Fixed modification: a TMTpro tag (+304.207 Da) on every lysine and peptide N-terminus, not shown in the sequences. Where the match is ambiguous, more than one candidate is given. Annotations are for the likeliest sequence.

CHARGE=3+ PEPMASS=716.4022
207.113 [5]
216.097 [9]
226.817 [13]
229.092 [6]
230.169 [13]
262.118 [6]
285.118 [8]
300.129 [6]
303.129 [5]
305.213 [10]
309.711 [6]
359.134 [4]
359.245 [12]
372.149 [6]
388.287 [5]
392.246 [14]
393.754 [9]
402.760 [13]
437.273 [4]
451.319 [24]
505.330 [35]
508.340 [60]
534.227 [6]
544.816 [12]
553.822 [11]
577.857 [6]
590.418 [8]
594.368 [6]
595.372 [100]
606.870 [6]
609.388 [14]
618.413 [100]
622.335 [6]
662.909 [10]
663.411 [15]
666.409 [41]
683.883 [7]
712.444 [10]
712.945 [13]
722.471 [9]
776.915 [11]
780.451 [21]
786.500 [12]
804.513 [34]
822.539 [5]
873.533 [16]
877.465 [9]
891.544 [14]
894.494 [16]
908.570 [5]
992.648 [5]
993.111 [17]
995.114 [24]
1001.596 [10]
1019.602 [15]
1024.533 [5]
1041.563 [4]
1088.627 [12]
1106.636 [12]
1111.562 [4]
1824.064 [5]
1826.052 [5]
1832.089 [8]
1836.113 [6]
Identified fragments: 216.10: int(SQ) | 229.09: int(NN) | 262.12: int(FN) | 285.12: int(SSQ-18) | 300.13: int(NNA) | 303.13: int(SSQ) | 305.21: intact tag | 392.25: b1 | 451.32: y1 | 505.33: b2 | 508.34: y2 | 590.42: a3 | 595.37: y3 | 618.41: b3 | 666.41: y4 | 780.45: y5 | 786.50: b5-18 | 804.51: b5 | 873.53: b6-18 | 877.47: y6-17 | 891.54: b6 | 894.49: y6 | 1001.60: b7-18 | 1019.60: b7 | 1024.53: y7-17 | 1041.56: y7 | 1088.63: b8-18 | 1106.64: b8 | 1111.56: y8-17
Ranking:
1. SLLVSSQSFNNASGK (99%)
Matched intensity: 66%; Bonds covered: 13 of 14; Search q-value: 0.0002; Order taken from the database: V4-S5

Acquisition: Digest: trypsin. The instrument was Orbitrap Fusion Lumos.